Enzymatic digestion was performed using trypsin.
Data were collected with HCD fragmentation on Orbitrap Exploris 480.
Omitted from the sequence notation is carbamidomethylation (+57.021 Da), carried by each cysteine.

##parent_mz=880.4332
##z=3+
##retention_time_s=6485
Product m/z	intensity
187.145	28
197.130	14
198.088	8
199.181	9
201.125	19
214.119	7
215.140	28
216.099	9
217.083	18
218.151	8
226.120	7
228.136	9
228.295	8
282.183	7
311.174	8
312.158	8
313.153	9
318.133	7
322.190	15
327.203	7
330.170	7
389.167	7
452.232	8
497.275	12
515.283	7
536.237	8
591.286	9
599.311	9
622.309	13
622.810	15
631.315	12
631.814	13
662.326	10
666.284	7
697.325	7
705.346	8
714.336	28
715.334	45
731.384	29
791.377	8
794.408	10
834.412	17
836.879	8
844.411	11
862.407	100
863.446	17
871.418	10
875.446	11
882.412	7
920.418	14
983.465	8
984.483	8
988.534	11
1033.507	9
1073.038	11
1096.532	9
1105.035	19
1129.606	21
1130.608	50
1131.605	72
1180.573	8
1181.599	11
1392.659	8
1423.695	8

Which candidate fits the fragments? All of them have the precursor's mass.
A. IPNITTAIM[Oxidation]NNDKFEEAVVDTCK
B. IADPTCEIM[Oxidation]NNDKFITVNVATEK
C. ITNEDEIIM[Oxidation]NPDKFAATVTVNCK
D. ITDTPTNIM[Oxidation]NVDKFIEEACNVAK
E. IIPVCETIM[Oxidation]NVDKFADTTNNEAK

ITDTPTNIM[Oxidation]NVDKFIEEACNVAK, choice D. b and y ion matches: 0 for A, 1 for B, 1 for C, 11 for D and 1 for E.

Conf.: very high, 99%
Ions assigned: 218.151 = y2, 591.286 = y5, 662.326 = y6, 791.377 = y7, 920.418 = y8, 1033.507 = y9, 1180.573 = y10, 1423.695 = y12, 1105.035 = y19(2+), 215.140 = b2, 330.170 = b3, 201.125 = y2-17, 1073.038 = y19-64(2+), 1096.532 = y19-17(2+), 197.130 = b2-18, 312.158 = b3-18, 187.145 = a2, 313.153 = internal PTN, 318.133 = internal TDT